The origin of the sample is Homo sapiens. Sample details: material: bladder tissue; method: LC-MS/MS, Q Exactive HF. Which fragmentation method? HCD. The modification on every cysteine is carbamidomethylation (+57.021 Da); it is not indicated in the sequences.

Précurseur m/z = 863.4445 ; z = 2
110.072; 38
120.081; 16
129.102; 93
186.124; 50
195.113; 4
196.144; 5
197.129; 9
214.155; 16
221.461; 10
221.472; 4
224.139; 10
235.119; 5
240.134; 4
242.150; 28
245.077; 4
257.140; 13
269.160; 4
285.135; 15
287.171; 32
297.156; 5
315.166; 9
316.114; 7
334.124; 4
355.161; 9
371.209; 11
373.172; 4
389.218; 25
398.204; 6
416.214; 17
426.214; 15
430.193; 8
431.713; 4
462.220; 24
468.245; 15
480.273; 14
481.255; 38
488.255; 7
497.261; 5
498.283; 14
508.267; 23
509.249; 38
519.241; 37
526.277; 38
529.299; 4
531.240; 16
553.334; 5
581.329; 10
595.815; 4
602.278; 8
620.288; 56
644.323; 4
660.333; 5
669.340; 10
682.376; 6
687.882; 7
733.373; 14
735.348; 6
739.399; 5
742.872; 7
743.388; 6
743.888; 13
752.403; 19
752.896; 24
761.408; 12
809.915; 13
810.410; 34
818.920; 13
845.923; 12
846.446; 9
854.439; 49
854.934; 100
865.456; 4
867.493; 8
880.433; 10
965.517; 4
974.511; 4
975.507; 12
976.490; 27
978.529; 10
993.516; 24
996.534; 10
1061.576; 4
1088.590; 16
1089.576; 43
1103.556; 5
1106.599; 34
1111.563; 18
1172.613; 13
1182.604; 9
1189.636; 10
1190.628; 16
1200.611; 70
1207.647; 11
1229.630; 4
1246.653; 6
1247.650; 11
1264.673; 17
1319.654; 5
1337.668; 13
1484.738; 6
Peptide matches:
1) QLFHPEQLITGKEDA | more likely than not
2) QIFHPEQLITGKEDA | less likely
The sequence fits with Ile and with Leu.
Precursor neutral mass: 1724.874 Da
Identified fragments (top candidate): {"110.072": "imm(H)", "120.081": "imm(F)", "186.124": "GK internal", "214.155": "a2", "224.139": "b2-H2O", "235.119": "HP internal", "242.150": "b2", "245.077": "ED internal", "257.140": "FH-CO internal", "269.160": "TGK-H2O internal", "285.135": "FH internal", "287.171": "TGK internal", "297.156": "GKE-H2O internal", "315.166": "GKE internal", "316.114": "y3-H2O", "334.124": "y3", "355.161": "PEQ internal", "371.209": "b3-H2O", "373.172": "KED internal", "389.218": "b3", "416.214": "TGKE internal", "430.193": "GKED internal", "431.713": "b7-H2O++", "462.220": "y4", "468.245": "PEQL internal", "488.255": "b8-H2O++", "497.261": "b8++", "498.283": "a4", "508.267": "b4-H2O", "509.249": "b4-NH3", "519.241": "y5", "526.277": "b4", "581.329": "PEQLI internal", "595.815": "b10-NH3++", "602.278": "y6-H2O", "620.288": "y6", "660.333": "y12-H2O++", "669.340": "y12++", "682.376": "PEQLIT internal", "687.882": "b12-H2O++", "733.373": "y7", "735.348": "b6-NH3", "742.872": "y13++", "752.403": "b13-H2O++", "752.896": "b13-NH3++", "761.408": "b13++", "809.915": "b14-H2O++", "810.410": "b14-NH3++", "818.920": "b14++", "854.439": "p-H2O++", "854.934": "p-NH3++", "880.433": "b7", "965.517": "a8", "974.511": "y9", "975.507": "b8-H2O", "976.490": "b8-NH3", "993.516": "b8", "1088.590": "b9-H2O", "1089.576": "b9-NH3", "1103.556": "y10", "1106.599": "b9", "1182.604": "y11-H2O", "1189.636": "b10-H2O", "1190.628": "b10-NH3", "1200.611": "y11", "1207.647": "b10", "1246.653": "b11-H2O", "1247.650": "b11-NH3", "1264.673": "b11", "1319.654": "y12-H2O", "1337.668": "y12", "1484.738": "y13"}